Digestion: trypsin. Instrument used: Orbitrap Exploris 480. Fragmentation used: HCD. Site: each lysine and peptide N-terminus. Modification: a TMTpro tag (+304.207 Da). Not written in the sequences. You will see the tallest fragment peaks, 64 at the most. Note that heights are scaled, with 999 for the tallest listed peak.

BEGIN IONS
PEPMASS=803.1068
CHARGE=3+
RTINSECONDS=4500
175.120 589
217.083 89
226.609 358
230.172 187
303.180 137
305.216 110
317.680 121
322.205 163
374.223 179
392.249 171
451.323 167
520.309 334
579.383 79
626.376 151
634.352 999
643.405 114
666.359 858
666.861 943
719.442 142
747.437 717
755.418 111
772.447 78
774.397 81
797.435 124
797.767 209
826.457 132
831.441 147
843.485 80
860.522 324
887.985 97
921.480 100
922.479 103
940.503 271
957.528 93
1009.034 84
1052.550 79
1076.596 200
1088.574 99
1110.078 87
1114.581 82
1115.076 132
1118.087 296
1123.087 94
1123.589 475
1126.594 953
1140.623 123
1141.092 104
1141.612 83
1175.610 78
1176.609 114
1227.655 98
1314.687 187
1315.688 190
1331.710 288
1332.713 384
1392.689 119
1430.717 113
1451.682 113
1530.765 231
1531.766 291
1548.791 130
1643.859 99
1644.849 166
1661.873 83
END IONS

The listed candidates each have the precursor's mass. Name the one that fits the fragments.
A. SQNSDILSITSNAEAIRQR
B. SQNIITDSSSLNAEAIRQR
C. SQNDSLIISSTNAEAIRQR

Answer B: SQNIITDSSSLNAEAIRQR.

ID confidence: firm
Ions assigned: 175.120 -> y1+, 303.180 -> y2+, 643.405 -> y5+, 322.205 -> y5++, 772.447 -> y6+, 843.485 -> y7+, 957.528 -> y8+, 1331.710 -> y12+, 666.359 -> y12++, 774.397 -> y14++, 392.249 -> b1+, 520.309 -> b2+, 634.352 -> b3+, 747.437 -> b4+, 860.522 -> b5+, 1076.596 -> b7+, 626.376 -> y5-NH3+, 755.418 -> y6-NH3+, 826.457 -> y7-NH3+, 940.503 -> y8-NH3+, 1140.623 -> y10-NH3+, 1227.655 -> y11-NH3+, 1314.687 -> y12-NH3+, 1530.765 -> y14-NH3+, 1643.859 -> y15-NH3+, 719.442 -> a4+, 797.435 -> p-NH3+++, 217.083 -> int TD, 305.216 -> intact tag, 666.861 -> y12++ isotope, 797.767 -> p-NH3+++ isotope, 1315.688 -> y12-NH3+ isotope, 1332.713 -> y12+ isotope, 1531.766 -> y14-NH3+ isotope, 1644.849 -> y15-NH3+ isotope